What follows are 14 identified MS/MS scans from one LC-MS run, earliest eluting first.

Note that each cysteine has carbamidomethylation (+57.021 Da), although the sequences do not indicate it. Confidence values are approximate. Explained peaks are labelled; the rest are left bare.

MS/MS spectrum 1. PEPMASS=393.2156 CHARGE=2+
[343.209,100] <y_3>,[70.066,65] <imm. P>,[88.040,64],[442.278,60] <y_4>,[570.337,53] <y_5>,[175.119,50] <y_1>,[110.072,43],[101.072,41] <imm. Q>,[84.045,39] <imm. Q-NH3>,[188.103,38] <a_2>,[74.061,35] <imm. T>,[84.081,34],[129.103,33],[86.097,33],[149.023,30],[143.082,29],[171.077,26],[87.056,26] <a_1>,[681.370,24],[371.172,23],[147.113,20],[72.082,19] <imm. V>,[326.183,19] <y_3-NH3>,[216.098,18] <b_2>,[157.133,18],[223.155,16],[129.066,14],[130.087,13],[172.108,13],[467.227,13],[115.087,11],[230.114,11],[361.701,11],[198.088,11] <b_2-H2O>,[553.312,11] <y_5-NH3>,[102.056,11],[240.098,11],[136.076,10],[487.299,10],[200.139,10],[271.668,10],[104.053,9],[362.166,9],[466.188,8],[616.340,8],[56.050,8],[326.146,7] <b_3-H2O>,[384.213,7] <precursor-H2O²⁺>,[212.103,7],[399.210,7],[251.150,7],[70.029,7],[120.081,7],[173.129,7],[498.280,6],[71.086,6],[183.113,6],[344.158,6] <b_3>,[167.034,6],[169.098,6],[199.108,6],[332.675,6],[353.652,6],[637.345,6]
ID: NTQVPAR
Confidence in the match: 90%
Other possibilities: -
Mass error: -3.2 ppm
Precursor neutral mass: 784.417 Da

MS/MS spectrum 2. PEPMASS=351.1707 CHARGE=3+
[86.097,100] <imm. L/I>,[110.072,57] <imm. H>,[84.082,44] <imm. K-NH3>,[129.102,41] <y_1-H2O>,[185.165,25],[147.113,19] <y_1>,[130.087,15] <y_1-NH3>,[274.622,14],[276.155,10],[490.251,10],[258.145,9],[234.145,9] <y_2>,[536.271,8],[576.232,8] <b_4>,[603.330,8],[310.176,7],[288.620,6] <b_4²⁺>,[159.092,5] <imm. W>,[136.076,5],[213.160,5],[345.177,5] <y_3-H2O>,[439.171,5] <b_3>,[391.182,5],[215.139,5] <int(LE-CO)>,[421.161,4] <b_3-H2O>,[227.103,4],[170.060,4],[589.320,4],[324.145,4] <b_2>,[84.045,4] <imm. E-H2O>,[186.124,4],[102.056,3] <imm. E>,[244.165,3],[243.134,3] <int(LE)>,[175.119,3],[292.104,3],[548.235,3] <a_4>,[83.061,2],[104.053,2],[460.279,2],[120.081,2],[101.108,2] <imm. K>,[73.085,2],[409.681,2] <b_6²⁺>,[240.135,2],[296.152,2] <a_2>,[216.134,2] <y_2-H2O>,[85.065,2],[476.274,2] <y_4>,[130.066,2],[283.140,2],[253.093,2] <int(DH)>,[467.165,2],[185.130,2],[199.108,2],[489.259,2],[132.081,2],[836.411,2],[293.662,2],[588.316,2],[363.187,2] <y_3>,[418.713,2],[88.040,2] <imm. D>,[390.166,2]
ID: HWDHLESK
Confidence in the match: 99%
Other possibilities: -
Mass error: +1.9 ppm
Precursor neutral mass: 1050.490 Da

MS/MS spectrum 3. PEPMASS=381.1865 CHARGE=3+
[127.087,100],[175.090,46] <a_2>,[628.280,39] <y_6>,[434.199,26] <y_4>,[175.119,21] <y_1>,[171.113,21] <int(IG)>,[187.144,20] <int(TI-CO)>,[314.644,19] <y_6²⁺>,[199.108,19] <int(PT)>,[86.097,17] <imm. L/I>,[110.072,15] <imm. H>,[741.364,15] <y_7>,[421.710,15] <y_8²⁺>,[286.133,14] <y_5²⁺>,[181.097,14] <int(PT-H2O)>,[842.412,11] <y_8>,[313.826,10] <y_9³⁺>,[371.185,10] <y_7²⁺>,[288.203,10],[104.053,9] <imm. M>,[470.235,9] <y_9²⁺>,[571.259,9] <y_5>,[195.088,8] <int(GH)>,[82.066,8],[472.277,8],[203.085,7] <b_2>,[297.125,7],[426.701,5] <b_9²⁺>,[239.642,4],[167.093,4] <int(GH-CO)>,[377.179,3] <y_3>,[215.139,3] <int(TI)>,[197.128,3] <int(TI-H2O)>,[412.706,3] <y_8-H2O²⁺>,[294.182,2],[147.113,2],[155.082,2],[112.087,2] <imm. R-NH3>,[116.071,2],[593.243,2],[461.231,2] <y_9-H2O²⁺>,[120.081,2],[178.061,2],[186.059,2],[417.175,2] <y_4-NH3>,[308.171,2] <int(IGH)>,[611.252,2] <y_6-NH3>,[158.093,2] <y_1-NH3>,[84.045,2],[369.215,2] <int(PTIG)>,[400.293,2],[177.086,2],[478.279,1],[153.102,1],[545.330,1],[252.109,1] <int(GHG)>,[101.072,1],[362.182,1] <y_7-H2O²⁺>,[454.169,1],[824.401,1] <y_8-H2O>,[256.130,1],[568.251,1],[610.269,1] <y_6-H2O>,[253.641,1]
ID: AMPTIGHGSDR
Confidence in the match: 99%
Other possibilities: -
Mass error: +2.7 ppm
Precursor neutral mass: 1140.538 Da

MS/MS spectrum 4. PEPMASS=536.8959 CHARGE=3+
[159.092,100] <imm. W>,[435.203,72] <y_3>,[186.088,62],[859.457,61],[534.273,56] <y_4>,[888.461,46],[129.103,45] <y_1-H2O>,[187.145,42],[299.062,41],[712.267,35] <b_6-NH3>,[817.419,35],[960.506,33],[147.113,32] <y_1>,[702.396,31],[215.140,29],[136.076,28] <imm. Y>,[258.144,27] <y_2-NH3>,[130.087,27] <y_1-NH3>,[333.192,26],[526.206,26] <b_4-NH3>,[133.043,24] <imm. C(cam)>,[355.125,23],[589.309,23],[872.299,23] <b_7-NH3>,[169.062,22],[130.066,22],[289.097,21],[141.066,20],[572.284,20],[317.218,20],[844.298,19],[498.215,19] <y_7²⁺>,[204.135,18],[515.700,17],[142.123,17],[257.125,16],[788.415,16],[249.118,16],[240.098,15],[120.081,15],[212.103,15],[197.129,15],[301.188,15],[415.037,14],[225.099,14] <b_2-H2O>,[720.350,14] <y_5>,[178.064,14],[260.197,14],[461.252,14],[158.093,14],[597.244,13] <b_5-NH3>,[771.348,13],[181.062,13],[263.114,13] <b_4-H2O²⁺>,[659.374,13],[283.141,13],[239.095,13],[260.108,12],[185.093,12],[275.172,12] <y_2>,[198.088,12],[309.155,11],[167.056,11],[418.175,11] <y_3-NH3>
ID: QNYHADCWVCQK
Confidence in the match: 99%
Other possibilities: -
Mass error: +3.1 ppm
Precursor neutral mass: 1607.666 Da
Another precursor seems to contribute: ANADIQQWK, charge 2, m/z 537.27; its peaks: 186.09 (b_2) | 257.13 (b_3) | 333.19 (y_2) | 461.25 (y_3) | 589.31 (y_4) | 702.40 (y_5) | 817.42 (y_6) | 888.46 (y_7)

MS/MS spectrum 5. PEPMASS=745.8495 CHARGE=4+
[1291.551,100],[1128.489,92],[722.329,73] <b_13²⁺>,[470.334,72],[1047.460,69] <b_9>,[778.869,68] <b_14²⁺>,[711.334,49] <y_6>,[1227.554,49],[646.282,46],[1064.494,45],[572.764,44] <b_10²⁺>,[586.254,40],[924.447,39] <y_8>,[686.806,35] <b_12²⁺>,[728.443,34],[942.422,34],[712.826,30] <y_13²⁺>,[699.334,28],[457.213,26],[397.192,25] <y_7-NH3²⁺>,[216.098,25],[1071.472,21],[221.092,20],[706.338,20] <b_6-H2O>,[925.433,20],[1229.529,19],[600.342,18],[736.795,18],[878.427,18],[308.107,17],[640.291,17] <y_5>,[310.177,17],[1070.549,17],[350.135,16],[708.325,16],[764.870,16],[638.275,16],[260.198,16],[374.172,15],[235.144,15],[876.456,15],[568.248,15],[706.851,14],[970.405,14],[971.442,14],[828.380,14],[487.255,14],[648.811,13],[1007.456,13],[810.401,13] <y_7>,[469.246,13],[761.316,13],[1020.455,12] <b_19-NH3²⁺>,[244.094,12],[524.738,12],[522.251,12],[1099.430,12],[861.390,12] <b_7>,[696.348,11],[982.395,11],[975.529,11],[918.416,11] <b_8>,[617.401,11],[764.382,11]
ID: HRDESVHGEPPMALPGCSVNVASDYQK
Confidence in the match: 90%
Other possibilities: -
Mass error: +2.9 ppm
Precursor neutral mass: 2979.369 Da
Another precursor seems to contribute: VVYGENEIEM[+15.9949]YK, charge 2, m/z 745.35; its peaks: 310.18 (y_2) | 457.21 (y_3) | 586.25 (y_4) | 699.33 (y_5) | 828.38 (y_6) | 942.42 (y_7) | 1071.47 (y_8) | 1128.49 (y_9) | 1291.55 (y_10)

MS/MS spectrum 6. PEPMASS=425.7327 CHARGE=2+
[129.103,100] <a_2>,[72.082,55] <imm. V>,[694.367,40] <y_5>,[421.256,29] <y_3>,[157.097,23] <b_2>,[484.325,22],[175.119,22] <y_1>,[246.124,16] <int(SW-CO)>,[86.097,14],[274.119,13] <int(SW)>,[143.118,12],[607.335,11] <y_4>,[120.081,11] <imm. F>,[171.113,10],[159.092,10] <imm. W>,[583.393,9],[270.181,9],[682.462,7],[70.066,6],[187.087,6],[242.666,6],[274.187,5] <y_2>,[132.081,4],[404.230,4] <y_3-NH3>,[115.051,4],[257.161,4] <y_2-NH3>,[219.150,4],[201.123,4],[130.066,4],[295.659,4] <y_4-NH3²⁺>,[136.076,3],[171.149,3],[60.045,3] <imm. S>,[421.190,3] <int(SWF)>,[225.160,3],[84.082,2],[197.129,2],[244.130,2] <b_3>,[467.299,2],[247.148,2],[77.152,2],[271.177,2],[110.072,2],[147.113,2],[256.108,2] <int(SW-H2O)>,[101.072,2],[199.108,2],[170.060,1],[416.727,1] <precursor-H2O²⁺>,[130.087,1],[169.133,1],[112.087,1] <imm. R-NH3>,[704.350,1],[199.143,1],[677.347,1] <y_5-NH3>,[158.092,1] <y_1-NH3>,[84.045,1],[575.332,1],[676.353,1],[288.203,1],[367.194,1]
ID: GVSWFVR
Confidence in the match: 99%
Other possibilities: -
Mass error: +1.3 ppm
Precursor neutral mass: 849.451 Da

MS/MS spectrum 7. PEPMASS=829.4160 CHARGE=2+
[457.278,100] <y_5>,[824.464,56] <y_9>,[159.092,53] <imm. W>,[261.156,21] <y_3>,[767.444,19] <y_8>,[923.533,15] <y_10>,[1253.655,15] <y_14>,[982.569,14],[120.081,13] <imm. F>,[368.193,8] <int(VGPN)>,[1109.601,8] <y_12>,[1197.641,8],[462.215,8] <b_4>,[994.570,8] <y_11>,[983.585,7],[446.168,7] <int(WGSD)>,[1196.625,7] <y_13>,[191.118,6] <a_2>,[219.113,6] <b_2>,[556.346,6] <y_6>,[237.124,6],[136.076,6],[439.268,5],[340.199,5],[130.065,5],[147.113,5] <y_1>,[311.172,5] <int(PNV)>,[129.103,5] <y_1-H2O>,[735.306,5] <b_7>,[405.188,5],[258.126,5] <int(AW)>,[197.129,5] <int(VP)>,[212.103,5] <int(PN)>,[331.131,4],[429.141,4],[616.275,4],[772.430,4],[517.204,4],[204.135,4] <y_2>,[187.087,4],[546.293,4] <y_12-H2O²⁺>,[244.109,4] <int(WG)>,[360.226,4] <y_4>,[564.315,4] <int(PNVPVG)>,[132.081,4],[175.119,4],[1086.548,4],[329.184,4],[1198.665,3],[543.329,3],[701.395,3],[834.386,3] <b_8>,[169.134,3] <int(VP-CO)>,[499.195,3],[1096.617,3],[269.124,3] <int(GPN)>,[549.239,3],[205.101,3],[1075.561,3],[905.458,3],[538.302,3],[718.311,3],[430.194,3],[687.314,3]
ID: FAWGSDAVGPNVPVGGK
Confidence in the match: 90%
Other possibilities: -
Mass error: -5.2 ppm
Precursor neutral mass: 1656.817 Da
Another precursor seems to contribute: SMLGATNPLASAPGTIR, charge 2, m/z 828.94; its peaks: 175.12 (y_1) | 543.33 (y_5) | 701.40 (y_7) | 772.43 (y_8) | 982.57 (y_10) | 1096.62 (y_11)

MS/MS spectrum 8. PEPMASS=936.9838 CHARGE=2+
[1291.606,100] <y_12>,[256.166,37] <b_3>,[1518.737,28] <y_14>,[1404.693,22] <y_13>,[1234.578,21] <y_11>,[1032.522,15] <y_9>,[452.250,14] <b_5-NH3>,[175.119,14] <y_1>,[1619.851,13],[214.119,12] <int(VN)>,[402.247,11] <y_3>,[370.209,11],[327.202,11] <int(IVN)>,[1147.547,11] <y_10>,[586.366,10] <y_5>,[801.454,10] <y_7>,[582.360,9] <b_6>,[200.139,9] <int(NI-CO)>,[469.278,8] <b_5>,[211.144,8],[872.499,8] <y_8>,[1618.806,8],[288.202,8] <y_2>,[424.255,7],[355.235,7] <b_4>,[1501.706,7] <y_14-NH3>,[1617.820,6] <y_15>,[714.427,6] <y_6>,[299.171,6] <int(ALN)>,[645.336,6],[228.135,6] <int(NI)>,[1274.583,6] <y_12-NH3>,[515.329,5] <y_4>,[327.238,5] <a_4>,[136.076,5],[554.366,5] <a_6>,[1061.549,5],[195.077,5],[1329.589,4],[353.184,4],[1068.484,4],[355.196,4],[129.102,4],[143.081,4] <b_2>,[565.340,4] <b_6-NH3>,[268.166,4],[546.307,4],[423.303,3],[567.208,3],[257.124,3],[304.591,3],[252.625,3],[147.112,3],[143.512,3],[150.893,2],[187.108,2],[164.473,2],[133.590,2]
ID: AAIVNIGSDCASQALNLR
Confidence in the match: 99%
Other possibilities: -
Mass error: +0.4 ppm
Precursor neutral mass: 1871.953 Da

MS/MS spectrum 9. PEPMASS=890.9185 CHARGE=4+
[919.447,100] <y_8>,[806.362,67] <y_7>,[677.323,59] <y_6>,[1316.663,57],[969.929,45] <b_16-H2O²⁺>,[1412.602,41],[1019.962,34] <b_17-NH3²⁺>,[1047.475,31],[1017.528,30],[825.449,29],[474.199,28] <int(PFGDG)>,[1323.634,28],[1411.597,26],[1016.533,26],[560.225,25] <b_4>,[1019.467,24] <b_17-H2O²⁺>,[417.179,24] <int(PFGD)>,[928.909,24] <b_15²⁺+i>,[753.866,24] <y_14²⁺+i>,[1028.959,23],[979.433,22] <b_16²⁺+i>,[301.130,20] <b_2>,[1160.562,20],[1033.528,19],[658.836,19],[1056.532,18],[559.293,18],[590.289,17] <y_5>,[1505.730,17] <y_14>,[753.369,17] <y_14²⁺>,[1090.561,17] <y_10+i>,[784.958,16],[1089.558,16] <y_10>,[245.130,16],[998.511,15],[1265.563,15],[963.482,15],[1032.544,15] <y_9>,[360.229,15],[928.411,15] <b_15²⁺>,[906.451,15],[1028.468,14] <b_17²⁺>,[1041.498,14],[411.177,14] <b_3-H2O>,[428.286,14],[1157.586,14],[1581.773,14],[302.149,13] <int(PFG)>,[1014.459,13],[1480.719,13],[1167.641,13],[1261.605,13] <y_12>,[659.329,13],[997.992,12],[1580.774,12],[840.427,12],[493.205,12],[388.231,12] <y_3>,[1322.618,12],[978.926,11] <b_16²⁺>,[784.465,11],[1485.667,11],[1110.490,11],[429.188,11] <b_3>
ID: HYQMPLNSDIHFDQETVPFGDGILESSDNVR
Confidence in the match: 90%
Other possibilities: -
Mass error: +3.8 ppm
Precursor neutral mass: 3559.645 Da

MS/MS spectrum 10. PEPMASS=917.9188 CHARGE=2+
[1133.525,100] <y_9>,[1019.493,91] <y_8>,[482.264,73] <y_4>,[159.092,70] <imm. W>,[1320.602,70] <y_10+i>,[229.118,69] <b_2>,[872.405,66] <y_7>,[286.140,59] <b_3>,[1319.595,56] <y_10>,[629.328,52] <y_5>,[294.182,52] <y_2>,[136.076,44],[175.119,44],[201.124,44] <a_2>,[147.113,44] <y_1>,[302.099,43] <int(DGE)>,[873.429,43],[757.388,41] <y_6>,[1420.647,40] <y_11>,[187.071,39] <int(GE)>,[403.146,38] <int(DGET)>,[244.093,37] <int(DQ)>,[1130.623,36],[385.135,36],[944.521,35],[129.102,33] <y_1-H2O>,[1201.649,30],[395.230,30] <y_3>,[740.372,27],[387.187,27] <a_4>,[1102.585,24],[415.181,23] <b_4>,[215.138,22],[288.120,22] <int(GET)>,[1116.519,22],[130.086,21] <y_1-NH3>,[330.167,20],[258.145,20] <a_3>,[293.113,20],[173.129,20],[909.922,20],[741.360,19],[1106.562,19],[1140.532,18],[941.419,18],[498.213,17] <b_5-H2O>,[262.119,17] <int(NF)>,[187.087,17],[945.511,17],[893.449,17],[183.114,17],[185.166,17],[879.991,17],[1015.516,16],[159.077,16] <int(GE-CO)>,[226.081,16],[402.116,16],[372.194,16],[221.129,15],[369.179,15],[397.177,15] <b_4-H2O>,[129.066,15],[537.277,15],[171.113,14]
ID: LDGETWNFDQFSTFK
Confidence in the match: 99%
Other possibilities: -
Mass error: +1.1 ppm
Precursor neutral mass: 1833.823 Da

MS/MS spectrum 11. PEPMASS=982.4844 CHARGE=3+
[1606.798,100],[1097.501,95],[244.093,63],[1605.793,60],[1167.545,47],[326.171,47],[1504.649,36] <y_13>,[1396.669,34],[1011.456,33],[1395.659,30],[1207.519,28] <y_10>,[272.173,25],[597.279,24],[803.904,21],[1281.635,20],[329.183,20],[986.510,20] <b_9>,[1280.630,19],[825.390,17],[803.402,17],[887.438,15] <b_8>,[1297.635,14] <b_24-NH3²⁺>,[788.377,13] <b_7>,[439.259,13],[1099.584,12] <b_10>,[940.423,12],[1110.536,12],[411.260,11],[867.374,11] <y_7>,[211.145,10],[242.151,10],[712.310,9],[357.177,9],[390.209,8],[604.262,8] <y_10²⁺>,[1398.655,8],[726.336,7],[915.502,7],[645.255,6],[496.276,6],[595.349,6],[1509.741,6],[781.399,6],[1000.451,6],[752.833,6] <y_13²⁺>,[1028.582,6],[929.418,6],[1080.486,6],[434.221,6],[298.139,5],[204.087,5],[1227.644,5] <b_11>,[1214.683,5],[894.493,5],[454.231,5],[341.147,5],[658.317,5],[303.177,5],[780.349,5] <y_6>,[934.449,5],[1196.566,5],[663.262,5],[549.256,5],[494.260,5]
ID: AIHDFGFVVLQLTPAEPQDSGTWTCR
Confidence in the match: 90%
Other possibilities: -
Mass error: +4.6 ppm
Precursor neutral mass: 2944.431 Da
Another precursor seems to contribute: ETAESYLGTTVNNAVVTVPAYFNDSQR, charge 3, m/z 982.81; its peaks: 303.18 (y_2) | 390.21 (y_3) | 929.42 (y_7) | 1000.45 (y_8) | 1097.50 (y_9) | 1196.57 (y_10)

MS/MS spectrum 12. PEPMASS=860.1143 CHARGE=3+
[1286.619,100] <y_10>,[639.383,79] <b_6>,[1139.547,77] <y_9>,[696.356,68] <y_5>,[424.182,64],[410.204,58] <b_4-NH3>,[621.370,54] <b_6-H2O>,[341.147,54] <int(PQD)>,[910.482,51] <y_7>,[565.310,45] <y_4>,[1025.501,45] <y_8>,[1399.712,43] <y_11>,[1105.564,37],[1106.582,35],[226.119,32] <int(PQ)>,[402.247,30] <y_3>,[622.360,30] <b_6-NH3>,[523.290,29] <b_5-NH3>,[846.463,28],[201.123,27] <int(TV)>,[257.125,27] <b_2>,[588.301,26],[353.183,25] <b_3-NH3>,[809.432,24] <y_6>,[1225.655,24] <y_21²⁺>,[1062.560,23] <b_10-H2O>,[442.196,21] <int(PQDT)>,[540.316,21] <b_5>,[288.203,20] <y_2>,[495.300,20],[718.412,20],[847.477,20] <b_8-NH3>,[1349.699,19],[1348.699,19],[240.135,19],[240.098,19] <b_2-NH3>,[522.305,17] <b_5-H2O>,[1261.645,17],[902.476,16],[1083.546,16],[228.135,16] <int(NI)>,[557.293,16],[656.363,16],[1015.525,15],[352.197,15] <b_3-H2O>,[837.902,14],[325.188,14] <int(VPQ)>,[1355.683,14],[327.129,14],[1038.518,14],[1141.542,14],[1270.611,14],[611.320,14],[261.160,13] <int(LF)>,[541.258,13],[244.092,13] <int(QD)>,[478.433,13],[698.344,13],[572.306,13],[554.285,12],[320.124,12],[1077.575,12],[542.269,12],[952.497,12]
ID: QQIGIVPQDTVLFNDTIMYNIR
Confidence in the match: 99%
Other possibilities: -
Mass error: -2.0 ppm
Precursor neutral mass: 2577.321 Da

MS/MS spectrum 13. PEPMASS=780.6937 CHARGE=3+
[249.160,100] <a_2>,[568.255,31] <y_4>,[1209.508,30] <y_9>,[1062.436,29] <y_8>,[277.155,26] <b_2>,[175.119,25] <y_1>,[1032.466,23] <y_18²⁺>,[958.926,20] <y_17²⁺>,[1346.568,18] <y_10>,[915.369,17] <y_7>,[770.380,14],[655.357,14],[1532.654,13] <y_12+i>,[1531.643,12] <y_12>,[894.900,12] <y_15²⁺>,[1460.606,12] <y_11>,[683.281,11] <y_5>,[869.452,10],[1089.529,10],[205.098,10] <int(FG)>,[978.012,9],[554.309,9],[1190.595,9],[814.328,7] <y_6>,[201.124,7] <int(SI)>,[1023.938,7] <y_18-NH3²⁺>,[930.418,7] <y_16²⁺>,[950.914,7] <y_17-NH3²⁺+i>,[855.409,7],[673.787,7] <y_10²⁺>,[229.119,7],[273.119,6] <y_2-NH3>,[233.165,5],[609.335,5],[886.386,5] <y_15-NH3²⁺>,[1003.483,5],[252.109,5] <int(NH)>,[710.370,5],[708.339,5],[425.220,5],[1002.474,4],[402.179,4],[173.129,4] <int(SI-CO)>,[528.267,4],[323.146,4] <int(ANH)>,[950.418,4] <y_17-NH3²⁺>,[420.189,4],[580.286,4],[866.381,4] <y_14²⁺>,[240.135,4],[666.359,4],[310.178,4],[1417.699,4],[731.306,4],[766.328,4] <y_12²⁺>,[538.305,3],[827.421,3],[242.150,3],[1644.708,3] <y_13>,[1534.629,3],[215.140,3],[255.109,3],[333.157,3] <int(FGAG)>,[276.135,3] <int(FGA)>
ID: YLFGAGSIANHFFTMDFMDR
Confidence in the match: 99%
Other possibilities: -
Mass error: +3.8 ppm
Precursor neutral mass: 2339.059 Da

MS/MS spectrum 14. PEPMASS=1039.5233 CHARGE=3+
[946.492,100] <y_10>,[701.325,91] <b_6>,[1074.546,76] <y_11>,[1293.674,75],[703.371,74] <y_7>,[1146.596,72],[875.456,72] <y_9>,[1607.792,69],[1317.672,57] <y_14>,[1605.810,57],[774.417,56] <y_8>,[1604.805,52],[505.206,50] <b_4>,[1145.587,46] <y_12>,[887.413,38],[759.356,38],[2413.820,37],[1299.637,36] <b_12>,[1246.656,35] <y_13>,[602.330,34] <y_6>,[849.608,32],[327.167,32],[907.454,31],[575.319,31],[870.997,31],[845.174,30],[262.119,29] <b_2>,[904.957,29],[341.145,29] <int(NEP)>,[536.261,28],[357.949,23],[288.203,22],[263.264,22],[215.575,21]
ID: FNNEPVPGSPFLCQLVATAQATATGAGLER
Confidence in the match: 90%
Other possibilities: -
Mass error: +2.7 ppm
Precursor neutral mass: 3115.548 Da

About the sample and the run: Apparently 1 µg total protein injected on a Q Exactive with a 12 cm column at room temperature; acetic acid may have been used in extraction. Peptides were produced with trypsin as the protease. Which fragmentation method? HCD.